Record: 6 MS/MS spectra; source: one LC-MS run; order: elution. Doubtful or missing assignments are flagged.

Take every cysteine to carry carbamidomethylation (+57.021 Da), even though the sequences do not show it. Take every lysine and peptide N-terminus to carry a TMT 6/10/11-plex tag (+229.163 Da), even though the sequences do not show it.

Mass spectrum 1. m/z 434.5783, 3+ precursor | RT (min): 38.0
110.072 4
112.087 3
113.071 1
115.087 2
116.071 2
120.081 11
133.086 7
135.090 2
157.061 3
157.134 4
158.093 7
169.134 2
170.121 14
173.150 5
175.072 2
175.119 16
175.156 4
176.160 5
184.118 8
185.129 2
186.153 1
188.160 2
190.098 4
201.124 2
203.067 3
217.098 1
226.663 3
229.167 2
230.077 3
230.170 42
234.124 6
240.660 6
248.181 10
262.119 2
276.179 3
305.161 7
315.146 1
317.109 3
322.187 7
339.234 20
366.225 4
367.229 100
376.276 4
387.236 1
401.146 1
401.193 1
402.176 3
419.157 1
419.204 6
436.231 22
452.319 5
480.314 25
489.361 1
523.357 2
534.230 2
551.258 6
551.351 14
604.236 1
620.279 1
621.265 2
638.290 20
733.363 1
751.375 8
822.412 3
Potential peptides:
- HLALSN(deam)NFR	99%
Identified fragments: H immonium (110.072), R-NH3 immonium (112.087), F immonium (120.081), int(LA-CO) (157.134), y1-NH3 (158.093), int(SN(deam)-CO) (175.072), y1 (175.119), b1^2 (184.118), int(LA) (185.129), int(LS) (201.124), int(SN(deam)) (203.067), int(N(deam)N) (230.077), whole tag (230.170), int(NF-CO) (234.124), b2^2 (240.660), int(NF) (262.119), b3^2 (276.179), y2-NH3 (305.161), int(SN(deam)N) (317.109), y2 (322.187), a1 (339.234), b1 (367.229), y3-NH3 (419.204), y3 (436.231), a2 (452.319), b2 (480.314), a3 (523.357), y4-NH3 (534.230), y4 (551.258), b3 (551.351), y5-H2O (620.279), y5-NH3 (621.265), y5 (638.290), y6-H2O (733.363), y6 (751.375), y7 (822.412)

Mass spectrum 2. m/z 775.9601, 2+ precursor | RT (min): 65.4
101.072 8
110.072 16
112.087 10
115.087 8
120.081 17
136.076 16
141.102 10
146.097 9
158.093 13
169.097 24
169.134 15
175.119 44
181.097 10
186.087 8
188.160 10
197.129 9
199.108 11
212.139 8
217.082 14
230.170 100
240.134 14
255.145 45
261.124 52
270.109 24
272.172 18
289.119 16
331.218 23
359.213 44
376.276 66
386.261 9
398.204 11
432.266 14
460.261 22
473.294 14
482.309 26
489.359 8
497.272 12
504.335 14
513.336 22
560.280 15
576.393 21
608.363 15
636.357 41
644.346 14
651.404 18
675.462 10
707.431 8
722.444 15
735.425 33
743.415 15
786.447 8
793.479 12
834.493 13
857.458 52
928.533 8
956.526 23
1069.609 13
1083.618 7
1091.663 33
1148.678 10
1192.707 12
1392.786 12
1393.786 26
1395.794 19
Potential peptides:
- ETPSVNVIPLPR	99%
Identified fragments: R-NH3 immonium (112.087), y1-NH3 (158.093), y1 (175.119), whole tag (230.170), y2-NH3 (255.145), y2 (272.172), a1 (331.218), b1 (359.213), int(PSVN) (398.204), a2 (432.266), b2 (460.261), y4 (482.309), int(PSVNV) (497.272), b4 (644.346), b5 (743.415), b6 (857.458), a7 (928.533), b7 (956.526), b8 (1069.609), y10 (1091.663), y11 (1192.707)

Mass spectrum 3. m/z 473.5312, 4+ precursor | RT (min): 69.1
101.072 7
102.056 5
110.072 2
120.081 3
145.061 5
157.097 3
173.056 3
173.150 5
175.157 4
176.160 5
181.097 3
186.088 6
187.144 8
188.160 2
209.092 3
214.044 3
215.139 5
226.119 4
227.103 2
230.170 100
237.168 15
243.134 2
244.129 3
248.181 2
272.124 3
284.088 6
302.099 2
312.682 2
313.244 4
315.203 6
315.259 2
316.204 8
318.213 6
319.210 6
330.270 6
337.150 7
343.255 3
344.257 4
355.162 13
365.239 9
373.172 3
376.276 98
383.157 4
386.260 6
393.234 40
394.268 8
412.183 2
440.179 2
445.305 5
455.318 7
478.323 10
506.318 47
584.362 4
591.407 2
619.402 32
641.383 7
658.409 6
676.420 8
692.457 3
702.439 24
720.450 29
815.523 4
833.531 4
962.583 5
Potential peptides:
- YILTIEN(deam)GVGQPK	90%
Identified fragments: Q immonium (101.072), E immonium (102.056), int(N(deam)G-CO) (145.061), int(GV) (157.097), int(N(deam)G) (173.056), int(GQ) (186.088), int(LT-CO) (187.144), int(LT) (215.139), int(QP) (226.119), whole tag (230.170), y2^2 (237.168), int(IE) (243.134), int(N(deam)GV) (272.124), int(EN(deam)G-H2O) (284.088), int(EN(deam)G) (302.099), a1 (365.239), y1 (376.276), b1 (393.234), y2-H2O (455.318), a2 (478.323), b2 (506.318), y3-NH3 (584.362), a3 (591.407), b3 (619.402), y4-NH3 (641.383), y4 (658.409), a4 (692.457), b4-H2O (702.439), b4 (720.450), b5-H2O (815.523), b5 (833.531), b6 (962.583)

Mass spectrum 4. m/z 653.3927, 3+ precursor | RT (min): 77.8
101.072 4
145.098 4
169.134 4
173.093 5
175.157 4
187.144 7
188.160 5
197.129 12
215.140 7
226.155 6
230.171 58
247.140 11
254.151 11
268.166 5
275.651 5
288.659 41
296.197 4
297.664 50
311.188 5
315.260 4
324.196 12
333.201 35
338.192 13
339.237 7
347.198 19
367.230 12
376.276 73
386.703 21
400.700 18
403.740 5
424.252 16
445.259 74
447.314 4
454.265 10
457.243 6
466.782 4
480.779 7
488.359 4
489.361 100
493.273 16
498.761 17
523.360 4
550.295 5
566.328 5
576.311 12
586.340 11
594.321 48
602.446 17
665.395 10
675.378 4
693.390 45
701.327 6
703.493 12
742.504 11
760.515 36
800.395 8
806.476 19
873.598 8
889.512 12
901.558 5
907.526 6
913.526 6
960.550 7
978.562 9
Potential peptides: no reliable match

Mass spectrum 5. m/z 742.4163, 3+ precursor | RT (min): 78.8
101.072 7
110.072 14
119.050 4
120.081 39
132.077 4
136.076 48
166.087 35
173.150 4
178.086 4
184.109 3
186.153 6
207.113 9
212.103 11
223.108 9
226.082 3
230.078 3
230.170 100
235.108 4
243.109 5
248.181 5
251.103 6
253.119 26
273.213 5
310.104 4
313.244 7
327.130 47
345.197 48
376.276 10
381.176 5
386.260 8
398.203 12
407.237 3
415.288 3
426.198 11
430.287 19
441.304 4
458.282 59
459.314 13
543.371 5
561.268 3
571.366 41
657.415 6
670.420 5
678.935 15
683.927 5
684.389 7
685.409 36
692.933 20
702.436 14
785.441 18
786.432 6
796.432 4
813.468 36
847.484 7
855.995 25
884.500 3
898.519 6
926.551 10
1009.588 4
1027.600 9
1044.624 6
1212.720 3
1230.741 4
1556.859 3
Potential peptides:
- DILNQITKPNDVYSF	99%
Identified fragments: Q immonium (101.072), F immonium (120.081), Y immonium (136.076), y1 (166.087), int(PN-CO) (184.109), int(PN) (212.103), int(YS-CO) (223.108), int(ND) (230.078), whole tag (230.170), y2-H2O (235.108), int(NQ) (243.109), int(YS) (251.103), y2 (253.119), int(PND) (327.130), b1 (345.197), int(PNDV) (426.198), a2 (430.287), int(TK-H2O) (441.304), b2 (458.282), int(TK) (459.314), a3 (543.371), b3 (571.366), a4 (657.415), b8-H2O^2 (683.927), int(KPND) (684.389), b4 (685.409), b8^2 (692.933), b5 (813.468), b11-NH3^2 (847.484), b11^2 (855.995), b6 (926.551), b7-H2O (1009.588), b7 (1027.600)

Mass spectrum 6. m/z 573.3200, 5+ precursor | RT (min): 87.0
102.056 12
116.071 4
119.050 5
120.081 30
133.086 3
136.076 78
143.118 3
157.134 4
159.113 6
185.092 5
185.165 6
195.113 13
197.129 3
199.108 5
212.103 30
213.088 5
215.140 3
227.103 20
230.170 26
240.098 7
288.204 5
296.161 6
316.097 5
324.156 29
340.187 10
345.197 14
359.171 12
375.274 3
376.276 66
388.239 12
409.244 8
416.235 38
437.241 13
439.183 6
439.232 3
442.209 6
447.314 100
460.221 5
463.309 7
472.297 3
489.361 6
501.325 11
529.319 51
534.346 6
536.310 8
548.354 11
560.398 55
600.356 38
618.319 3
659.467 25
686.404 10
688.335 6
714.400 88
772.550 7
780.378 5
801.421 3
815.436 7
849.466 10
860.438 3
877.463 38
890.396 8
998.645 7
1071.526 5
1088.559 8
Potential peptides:
- DALANYPNFTSVEDPPEIVLAK with an M+1 precursor	90%
Identified fragments: E immonium (102.056), F immonium (120.081), Y immonium (136.076), int(DP-CO) (185.092), int(PP) (195.113), int(PE-CO) (199.108), int(PN) (212.103), int(DP) (213.088), int(PE) (227.103), whole tag (230.170), int(PPE) (324.156), int(PEI) (340.187), b1 (345.197), int(PNF) (359.171), y1 (376.276), a2 (388.239), b2 (416.235), int(PPEI) (437.241), int(EDPP) (439.183), y2 (447.314), int(PNFT) (460.221), a3 (501.325), b3 (529.319), int(PPEIV) (536.310), y8^2 (548.354), y3 (560.398), b4 (600.356), y4 (659.467), a5 (686.404), b5 (714.400), y5 (772.550), a6 (849.466), b6-NH3 (860.438), b6 (877.463), y7 (998.645), b8-NH3 (1071.526), b8 (1088.559)

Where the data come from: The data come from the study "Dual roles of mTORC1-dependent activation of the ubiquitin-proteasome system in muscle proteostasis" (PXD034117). The origin of the sample is Mus musculus. Sample details: material: skeletal muscle. The proteins were cleaved with trypsin. Measurements were performed with Q Exactive HF as the instrument.